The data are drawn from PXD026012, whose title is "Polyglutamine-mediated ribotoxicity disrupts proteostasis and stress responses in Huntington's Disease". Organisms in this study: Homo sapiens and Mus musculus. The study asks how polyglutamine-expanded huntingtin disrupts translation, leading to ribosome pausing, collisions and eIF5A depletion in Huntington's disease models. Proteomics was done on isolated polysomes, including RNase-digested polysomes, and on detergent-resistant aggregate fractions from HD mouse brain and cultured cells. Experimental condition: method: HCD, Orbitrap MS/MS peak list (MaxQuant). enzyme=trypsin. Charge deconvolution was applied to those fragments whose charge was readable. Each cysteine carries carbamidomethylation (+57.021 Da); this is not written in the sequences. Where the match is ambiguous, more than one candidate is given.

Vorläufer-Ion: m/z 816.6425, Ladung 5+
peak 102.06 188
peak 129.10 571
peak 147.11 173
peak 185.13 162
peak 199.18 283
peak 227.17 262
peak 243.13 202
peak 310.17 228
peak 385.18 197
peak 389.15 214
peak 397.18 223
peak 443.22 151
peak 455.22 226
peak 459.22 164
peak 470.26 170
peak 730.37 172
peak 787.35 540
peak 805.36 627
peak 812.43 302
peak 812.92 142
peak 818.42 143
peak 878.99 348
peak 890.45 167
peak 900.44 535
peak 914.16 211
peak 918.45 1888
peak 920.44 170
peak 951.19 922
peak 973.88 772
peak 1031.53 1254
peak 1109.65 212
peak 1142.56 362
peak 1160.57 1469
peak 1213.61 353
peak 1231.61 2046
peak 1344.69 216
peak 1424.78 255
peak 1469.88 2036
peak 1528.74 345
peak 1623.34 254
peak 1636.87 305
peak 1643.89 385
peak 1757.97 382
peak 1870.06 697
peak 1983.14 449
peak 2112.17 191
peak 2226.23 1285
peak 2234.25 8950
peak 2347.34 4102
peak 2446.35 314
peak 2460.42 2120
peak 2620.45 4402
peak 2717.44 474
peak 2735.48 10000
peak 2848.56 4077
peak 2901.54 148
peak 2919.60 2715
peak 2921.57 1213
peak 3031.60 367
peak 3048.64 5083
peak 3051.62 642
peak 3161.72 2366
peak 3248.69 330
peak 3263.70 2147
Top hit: KDGSASGTTLLEALDCILPPTRPTDKPLRLPLQDVYK
Match probability: 90%
Modifications: only the fixed ones; Bond coverage: 14 of 36; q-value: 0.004; Protein: Elongation factor 1-alpha 1 (Eef1a1, P10126); Residues: 219-255; Species: Mus musculus; Precursor neutral mass: 4078.176 Da; Residues the ladder does not order: K1-A5, S6-T9, P19-D25, K26-V35
Annotation: 147.11 y1+; 310.17 y2+; 1469.88 y12+; 2234.25 y19+; 2347.34 y20+; 2460.42 y21+; 2620.45 y22+; 2735.48 y23+; 2848.56 y24+; 1424.78 y24++; 2919.60 y25+; 3048.64 y26+; 3161.72 y27+; 459.22 b5+; 805.36 b9+; 918.45 b10+; 1031.53 b11+; 1160.57 b12+; 1231.61 b13+; 1344.69 b14+; 730.37 b15++; 129.10 y1-H2O+; 3031.60 y26-NH3+; 787.35 b9-H2O+; 900.44 b10-H2O+; 1142.56 b12-H2O+; 1213.61 b13-H2O+; 890.45 a10+; 185.13 internal-AL; 199.18 internal-LL-CO; 227.17 internal-LL; 243.13 internal-LE; 389.15 internal-LDC; 102.06 immonium E